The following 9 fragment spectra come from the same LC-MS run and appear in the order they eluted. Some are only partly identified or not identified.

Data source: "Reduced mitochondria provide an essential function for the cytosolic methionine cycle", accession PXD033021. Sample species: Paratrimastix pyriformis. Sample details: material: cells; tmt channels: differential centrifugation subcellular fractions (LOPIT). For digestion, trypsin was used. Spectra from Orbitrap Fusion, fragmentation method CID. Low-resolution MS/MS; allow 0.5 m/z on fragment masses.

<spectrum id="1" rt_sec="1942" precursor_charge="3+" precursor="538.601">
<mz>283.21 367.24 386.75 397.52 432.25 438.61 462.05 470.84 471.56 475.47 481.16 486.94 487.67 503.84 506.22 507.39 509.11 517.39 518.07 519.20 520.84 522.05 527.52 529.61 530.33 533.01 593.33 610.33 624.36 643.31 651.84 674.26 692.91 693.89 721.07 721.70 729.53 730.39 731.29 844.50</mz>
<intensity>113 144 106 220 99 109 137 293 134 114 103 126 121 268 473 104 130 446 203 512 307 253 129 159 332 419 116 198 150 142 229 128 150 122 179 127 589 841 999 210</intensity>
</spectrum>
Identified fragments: -
Proposed sequence: no peptide assigned

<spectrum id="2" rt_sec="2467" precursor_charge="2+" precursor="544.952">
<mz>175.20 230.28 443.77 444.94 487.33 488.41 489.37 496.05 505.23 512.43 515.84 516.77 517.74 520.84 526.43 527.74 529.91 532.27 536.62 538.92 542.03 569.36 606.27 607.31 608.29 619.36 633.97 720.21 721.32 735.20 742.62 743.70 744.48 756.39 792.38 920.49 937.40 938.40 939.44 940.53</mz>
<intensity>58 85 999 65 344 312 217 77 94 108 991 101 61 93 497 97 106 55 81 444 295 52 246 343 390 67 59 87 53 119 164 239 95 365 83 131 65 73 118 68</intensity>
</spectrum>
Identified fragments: -
Proposed sequence: no reliable match

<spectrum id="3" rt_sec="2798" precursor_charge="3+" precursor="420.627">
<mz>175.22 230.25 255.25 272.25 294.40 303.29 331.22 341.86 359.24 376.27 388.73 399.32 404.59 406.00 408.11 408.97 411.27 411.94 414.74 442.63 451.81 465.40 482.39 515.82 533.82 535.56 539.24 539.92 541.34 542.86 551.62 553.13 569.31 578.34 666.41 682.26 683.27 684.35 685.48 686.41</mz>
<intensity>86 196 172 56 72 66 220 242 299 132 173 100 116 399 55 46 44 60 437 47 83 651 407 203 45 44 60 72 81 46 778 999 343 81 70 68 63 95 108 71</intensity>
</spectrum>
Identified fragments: -
Proposed sequence: unknown

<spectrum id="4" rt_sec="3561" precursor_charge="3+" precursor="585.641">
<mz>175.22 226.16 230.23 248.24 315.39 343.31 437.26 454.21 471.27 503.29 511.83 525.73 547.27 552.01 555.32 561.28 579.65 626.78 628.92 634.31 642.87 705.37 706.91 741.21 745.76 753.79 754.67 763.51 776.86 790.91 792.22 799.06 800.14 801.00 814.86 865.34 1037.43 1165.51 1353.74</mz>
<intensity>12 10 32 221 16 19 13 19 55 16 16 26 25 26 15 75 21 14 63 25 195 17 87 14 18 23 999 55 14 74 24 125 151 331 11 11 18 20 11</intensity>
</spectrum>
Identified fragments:
547.27	y(5)
634.31	y(6)
706.91	y(15)^2+
503.29	b(2)
561.28	b(10)^2+
790.91	b(15)^2+
579.65	parent-18^3+
Proposed sequence: [+229.1629]-LC[+57.0215]AAPPGPAGSSPTSR (confidence 0.90)
Mods: a TMT 6/10/11-plex tag on the N-terminus and carbamidomethylation on C2
Theoretical neutral mass: 1753.8984 Da

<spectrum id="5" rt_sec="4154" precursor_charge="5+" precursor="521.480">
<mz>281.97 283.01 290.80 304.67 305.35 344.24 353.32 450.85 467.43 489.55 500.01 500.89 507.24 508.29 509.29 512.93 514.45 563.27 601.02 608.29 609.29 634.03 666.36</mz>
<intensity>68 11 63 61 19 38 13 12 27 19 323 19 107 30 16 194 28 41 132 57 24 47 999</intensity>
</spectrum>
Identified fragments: -
Proposed sequence: unassigned

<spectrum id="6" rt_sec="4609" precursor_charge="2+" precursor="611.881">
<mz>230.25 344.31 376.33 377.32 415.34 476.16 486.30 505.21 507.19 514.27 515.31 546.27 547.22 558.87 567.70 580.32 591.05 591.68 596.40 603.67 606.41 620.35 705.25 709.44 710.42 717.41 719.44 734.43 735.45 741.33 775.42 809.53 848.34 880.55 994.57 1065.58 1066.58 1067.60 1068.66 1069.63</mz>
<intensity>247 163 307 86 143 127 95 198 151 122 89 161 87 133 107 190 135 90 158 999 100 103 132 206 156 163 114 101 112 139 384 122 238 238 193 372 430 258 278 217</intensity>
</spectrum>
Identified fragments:
376.33	y(1)
546.27	y(3)
709.44	y(4)
344.31	b(2)
415.34	b(3)
514.27	b(4)
734.43	b(6)
377.32	y(1) M+1
Proposed sequence: [+229.1629]-GGAVYGLK[+229.1629] (confidence 0.90)
Mods: a TMT 6/10/11-plex tag on the N-terminus and a TMT 6/10/11-plex tag on K8
Theoretical neutral mass: 1221.7487 Da

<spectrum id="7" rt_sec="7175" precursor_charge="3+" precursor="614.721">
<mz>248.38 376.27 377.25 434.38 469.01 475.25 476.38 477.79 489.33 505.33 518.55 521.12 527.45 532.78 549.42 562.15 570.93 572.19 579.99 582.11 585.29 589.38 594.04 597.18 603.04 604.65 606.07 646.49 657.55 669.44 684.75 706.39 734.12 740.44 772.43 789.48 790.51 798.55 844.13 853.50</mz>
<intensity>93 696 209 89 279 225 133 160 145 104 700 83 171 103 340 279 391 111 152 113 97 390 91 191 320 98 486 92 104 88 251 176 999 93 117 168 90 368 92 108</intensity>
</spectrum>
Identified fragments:
376.27	y(1)
475.25	y(2)
589.38	y(3)
789.48	y(5)
434.38	b(6)^2+
477.79	b(7)^2+
527.45	b(8)^2+
570.93	b(9)^2+
684.75	b(11)^2+
734.12	b(12)^2+
772.43	y(5)-17
469.01	b(7)-18^2+
518.55	b(8)-18^2+
377.25	y(1) M+1
790.51	y(5) M+1
Proposed sequence: [+229.1629]-IVPTVQSVSLNVK[+229.1629] (confidence 0.90)
Mods: a TMT 6/10/11-plex tag on the N-terminus and a TMT 6/10/11-plex tag on K13
Theoretical neutral mass: 1841.1392 Da

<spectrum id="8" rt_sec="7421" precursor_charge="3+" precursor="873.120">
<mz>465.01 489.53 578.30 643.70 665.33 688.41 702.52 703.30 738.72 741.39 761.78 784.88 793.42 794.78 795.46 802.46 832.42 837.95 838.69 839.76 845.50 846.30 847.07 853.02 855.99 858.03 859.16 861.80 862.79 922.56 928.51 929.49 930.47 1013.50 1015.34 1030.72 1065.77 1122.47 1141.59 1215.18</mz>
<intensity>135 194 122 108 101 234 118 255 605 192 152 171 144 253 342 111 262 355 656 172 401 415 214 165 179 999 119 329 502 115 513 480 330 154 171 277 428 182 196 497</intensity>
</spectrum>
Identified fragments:
489.53	y(2)
928.51	y(6)
465.01	y(6)^2+
1065.77	y(17)^2+
688.41	b(6)
1015.34	b(9)
703.30	b(12)^2+
738.72	b(13)^2+
794.78	b(14)^2+
845.50	b(15)^2+
Proposed sequence: [+229.1629]-GGSGEAPDDPEYALTPDNILK[+229.1629] (confidence 0.75) / something unlisted (confidence 0.25)

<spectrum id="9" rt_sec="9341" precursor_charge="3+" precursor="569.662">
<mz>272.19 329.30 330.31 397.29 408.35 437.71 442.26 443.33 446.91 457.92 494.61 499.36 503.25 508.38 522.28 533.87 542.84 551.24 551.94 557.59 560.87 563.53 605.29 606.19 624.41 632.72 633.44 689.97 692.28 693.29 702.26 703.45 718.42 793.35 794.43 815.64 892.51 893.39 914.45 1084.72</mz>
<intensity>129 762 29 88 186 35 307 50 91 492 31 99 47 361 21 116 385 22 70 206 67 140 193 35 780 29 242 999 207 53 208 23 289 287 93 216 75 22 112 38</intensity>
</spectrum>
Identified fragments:
605.29	y(5)
692.28	y(6)
892.51	y(8)
446.91	y(8)^2+
689.97	y(10)^2+
329.30	b(1)
815.64	b(3)
408.35	b(3)^2+
508.38	b(5)^2+
551.94	b(6)^2+
437.71	y(8)-18^2+
499.36	b(5)-18^2+
1084.72	b(6)-18
542.84	b(6)-18^2+
606.19	y(5) M+1
693.29	y(6) M+1
893.39	y(8) M+1
Proposed sequence: [+229.1629]-VEK[+229.1629]SISDVESR (confidence 0.35) / something unlisted (confidence 0.65)